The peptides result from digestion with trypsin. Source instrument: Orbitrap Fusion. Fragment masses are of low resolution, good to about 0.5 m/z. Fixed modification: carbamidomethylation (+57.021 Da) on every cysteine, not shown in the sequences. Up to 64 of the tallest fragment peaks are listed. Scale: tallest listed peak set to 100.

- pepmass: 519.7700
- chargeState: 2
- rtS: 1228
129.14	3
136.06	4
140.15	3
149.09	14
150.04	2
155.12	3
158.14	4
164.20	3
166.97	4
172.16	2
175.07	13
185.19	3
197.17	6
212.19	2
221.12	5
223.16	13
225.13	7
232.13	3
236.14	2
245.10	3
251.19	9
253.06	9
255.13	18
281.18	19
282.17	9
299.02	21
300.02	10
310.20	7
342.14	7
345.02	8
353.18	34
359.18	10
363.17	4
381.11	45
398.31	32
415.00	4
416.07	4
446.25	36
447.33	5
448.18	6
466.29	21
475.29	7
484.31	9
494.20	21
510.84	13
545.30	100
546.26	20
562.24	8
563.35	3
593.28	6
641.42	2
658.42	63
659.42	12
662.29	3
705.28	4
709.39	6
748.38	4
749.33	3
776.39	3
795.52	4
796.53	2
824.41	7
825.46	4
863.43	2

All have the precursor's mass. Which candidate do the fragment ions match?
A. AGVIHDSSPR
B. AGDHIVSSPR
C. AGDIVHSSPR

AGDHIVSSPR, candidate B.

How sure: confident
Ions assigned: b2 = 129.14 | y1-NH3 = 158.14 | y1 = 175.07 | y2-NH3 = 255.13 | y3-NH3 = 342.14 | a4 = 353.18 | y3 = 359.18 | b4-H2O = 363.17 | b4 = 381.11 | y7(2+) = 398.31 | y4 = 446.25 | y4 isotope = 447.33 | y9(2+) = 484.31 | b5 = 494.20 | prec-H2O(2+) = 510.84 | y5 = 545.30 | y5 isotope = 546.26 | b6 = 593.28 | y6-NH3 = 641.42 | y6 = 658.42 | y6 isotope = 659.42 | b7-H2O = 662.29 | y7 = 795.52 | y7 isotope = 796.53